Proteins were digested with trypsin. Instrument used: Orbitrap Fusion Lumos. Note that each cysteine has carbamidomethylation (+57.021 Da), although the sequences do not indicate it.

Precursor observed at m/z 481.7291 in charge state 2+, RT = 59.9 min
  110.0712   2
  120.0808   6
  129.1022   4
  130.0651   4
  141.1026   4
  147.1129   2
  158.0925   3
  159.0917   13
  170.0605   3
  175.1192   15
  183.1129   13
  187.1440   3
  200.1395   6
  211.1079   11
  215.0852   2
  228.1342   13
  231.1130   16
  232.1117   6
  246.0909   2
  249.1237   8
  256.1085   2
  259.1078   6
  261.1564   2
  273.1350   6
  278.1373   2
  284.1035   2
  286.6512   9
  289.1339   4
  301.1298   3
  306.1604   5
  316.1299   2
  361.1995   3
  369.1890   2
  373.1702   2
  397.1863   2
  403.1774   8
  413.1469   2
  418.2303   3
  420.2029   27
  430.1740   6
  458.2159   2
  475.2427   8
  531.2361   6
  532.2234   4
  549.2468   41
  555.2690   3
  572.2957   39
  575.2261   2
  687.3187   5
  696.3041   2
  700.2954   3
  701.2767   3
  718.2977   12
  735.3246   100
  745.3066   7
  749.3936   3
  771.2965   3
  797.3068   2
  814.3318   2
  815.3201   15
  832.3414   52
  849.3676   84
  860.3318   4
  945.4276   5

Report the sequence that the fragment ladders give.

The precursor is at m/z 481.7291, its charge is 2+, and its neutral mass is 961.444 Da.

y-ion ladder, read starting at the C-terminus, from H2O plus a proton (19.018):
y1 175.1192: +156.1014 = R
y2 306.1604: +131.0412 = M
y3 420.2029: +114.0425 = N
y4 549.2468: +129.0439 = E
y5 735.3246: +186.0778 = W
y6 849.3676: +114.0430 = N
Last y ion to whole peptide (MH+): 113.08 = L/I

Calculated mass 961.444 Da; matched peptide INWENMR. Note that the steps do not separate L from I.

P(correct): 99%
Annotation: 158.09 is y1-NH3; 159.09 is imm W; 175.12 is y1; 200.14 is a2; 211.11 is b2-NH3; 228.13 is b2; 246.09 is int(NM); 273.14 is int(NW-CO); 289.13 is y2-NH3; 301.13 is int(NW); 306.16 is y2; 316.13 is int(WE); 397.19 is b3-NH3; 403.18 is y3-NH3; 420.20 is y3; 430.17 is int(NWE); 531.24 is y4-H2O; 532.22 is y4-NH3; 549.25 is y4; 718.30 is y5-NH3; 735.32 is y5; 832.34 is y6-NH3; 849.37 is y6